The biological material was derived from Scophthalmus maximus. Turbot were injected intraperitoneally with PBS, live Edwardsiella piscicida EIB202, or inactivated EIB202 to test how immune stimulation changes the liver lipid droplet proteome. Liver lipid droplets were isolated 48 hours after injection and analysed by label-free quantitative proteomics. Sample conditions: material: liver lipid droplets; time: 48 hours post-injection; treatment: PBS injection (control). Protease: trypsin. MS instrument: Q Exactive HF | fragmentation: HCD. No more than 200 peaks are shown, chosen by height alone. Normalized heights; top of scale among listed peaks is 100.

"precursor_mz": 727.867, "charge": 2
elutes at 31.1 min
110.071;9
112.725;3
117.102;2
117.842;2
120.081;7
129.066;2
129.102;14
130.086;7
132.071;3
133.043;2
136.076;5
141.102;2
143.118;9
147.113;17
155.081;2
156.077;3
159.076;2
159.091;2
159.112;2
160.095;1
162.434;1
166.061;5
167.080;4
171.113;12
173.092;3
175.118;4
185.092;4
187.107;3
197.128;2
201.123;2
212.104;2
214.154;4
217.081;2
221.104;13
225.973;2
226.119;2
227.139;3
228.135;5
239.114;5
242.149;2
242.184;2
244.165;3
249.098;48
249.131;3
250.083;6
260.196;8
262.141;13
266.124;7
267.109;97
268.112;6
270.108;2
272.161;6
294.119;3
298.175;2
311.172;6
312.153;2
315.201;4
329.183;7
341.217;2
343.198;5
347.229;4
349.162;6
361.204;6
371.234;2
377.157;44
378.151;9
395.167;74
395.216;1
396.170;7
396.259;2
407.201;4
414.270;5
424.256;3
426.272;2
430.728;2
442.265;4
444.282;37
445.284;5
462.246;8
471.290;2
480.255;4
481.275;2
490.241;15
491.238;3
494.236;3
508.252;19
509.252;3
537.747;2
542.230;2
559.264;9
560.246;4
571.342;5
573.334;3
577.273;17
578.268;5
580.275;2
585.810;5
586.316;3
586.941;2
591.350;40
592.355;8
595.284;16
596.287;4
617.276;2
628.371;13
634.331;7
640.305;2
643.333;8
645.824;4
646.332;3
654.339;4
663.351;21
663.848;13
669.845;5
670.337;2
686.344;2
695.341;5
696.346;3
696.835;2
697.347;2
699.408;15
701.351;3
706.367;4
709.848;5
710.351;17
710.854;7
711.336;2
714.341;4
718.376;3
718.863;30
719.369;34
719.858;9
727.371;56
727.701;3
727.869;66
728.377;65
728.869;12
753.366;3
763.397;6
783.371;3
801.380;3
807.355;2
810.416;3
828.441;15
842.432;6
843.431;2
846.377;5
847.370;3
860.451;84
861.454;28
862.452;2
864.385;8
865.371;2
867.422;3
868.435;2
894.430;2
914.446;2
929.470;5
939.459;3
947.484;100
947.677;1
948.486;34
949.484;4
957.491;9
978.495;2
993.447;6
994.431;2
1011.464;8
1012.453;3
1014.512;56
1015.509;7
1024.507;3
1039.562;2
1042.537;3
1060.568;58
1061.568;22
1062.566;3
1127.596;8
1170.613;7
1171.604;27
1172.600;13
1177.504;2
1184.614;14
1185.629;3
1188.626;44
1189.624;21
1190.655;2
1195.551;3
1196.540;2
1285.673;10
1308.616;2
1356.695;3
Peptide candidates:
1. EHQISPGDFPSLK | 99%
Mods: none
Calculated monoisotopic mass: 1453.7201 Da
Share of listed intensity explained: 66%
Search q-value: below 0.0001
Neutral mass: 1453.719 Da
Matched peaks:
147.113,y1
260.196,y2
347.229,y3
444.282,y4
591.350,y5
763.397,y7
860.451,y8
430.728,y8^2
947.484,y9
1060.568,y10
1188.626,y11
663.351,y12^2
267.109,b2
395.167,b3
508.252,b4
595.284,b5
864.385,b8
1308.616,b12
129.102,y1-H2O
130.086,y1-NH3
426.272,y4-H2O
573.334,y5-H2O
929.470,y9-H2O
1170.613,y11-H2O
1171.604,y11-NH3
585.810,y11-H2O^2
654.339,y12-H2O^2
249.098,b2-H2O
377.157,b3-H2O
490.241,b4-H2O
577.273,b5-H2O
846.377,b8-H2O
993.447,b9-H2O
994.431,b9-NH3
239.114,a2
480.255,a4
718.863,parent-H2O^2
727.869,parent^2
155.081,internal-PG
167.080,internal-SP-H2O
185.092,internal-SP
201.123,internal-IS
214.154,internal-QI-CO
242.149,internal-QI
266.124,internal-HQ
270.108,internal-PGD
298.175,internal-ISP
110.071,immonium H
120.081,immonium F
268.112,b2+i
396.170,b3+i
445.284,y4+i
509.252,b4+i
586.316,y11-H2O^2+i
592.355,y5+i
596.287,b5+i
663.848,y12^2+i
719.369,parent-H2O^2+i
728.377,parent^2+i
861.454,y8+i
862.452,y8+2i
948.486,y9+i
949.484,y9+2i
1061.568,y10+i
1062.566,y10+2i
1172.600,y11-NH3+i
1189.624,y11+i
Probably co-isolated: VATGLGEEAGPLVDK [z=2] - b2 171.113, y2 262.141, b3 272.161, b4 329.183, b5 442.265, y5 571.342, y6 628.371, y7 699.408, y8 828.441, y9 957.491, y10 1014.512, y11 1127.596, y12 1184.614, y13 1285.673, y14 1356.695